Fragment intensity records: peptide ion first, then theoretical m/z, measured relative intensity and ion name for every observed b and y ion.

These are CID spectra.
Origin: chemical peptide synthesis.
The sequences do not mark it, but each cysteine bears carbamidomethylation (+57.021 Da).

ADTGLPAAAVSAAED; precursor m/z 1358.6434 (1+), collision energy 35
405.16	1	y4
458.22	2	b5
492.19	2	y5
591.26	3	y6
626.31	5	b7
662.30	5	y7
697.35	15	b8
733.34	8	y8
768.39	32	b9
804.37	1	y9
867.46	57	b10
901.43	96	y10
954.49	20	b11
1014.51	3	y11
1025.53	57	b12
1071.53	8	y12
1096.56	59	b13
1172.58	12	y13
1225.61	100	b14
1287.61	2	y14

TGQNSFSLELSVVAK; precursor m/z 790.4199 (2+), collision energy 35
287.14	4	b3
317.22	14	y3
373.23	1	y7 2+
401.18	7	b4
416.29	13	y4
473.28	1	y9 2+
488.21	9	b5
503.32	30	y5
590.33	3	y11 2+
616.40	26	y6
635.28	12	b6
647.36	1	y12 2+
711.39	21	y13 2+
722.31	4	b7
739.90	6	y14 2+
745.45	48	y7
835.39	7	b8
858.53	34	y8
945.56	100	y9
964.44	7	b9
1077.52	12	b10
1092.63	73	y10
1164.55	8	b11
1179.66	40	y11
1263.62	5	b12
1293.70	38	y12
1362.69	13	b13
1421.76	1	y13
1433.73	6	b14

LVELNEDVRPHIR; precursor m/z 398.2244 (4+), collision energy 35
175.12	1	y1
213.13	34	y3 2+
213.16	34	b2
259.83	19	y6 3+
261.66	1	y4 2+
288.20	1	y2
298.18	2	y7 3+
339.71	7	y5 2+
341.19	4	y8 3+
342.20	6	b3
379.20	7	y9 3+
389.25	42	y6 2+
416.90	15	y10 3+
425.26	1	y3
446.76	26	y7 2+
459.91	100	y11 3+
472.59	1	b12 3+
492.94	40	y12 3+
511.28	18	y8 2+
522.31	2	y4
568.30	25	y9 2+
569.33	5	b5
583.31	2	b10 2+
624.84	14	y10 2+
678.42	1	y5
689.37	3	y11 2+
698.37	1	b6
813.40	2	b7

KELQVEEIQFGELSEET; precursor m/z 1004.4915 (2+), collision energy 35
371.23	3	b3
378.15	1	y3
465.18	6	y4
485.27	1	b8 2+
499.29	6	b4
549.30	1	b9 2+
578.27	10	y5
598.36	16	b5
622.83	1	b10 2+
651.34	1	b11 2+
707.31	4	y6
715.86	5	b12 2+
727.40	19	b6
764.33	21	y7
772.40	10	b13 2+
815.92	7	b14 2+
856.44	31	b7
880.44	14	b15 2+
911.40	45	y8
944.96	82	b16 2+
969.53	100	b8
1039.46	54	y9
1097.58	70	b9
1152.54	19	y10
1244.65	68	b10
1281.58	10	y11
1301.67	10	b11
1410.63	14	y12
1430.72	34	b12
1509.70	6	y13
1543.80	37	b13
1630.83	12	b14
1637.75	3	y14
1750.84	2	y15
1759.87	5	b15
1879.88	1	y16
1888.92	1	b16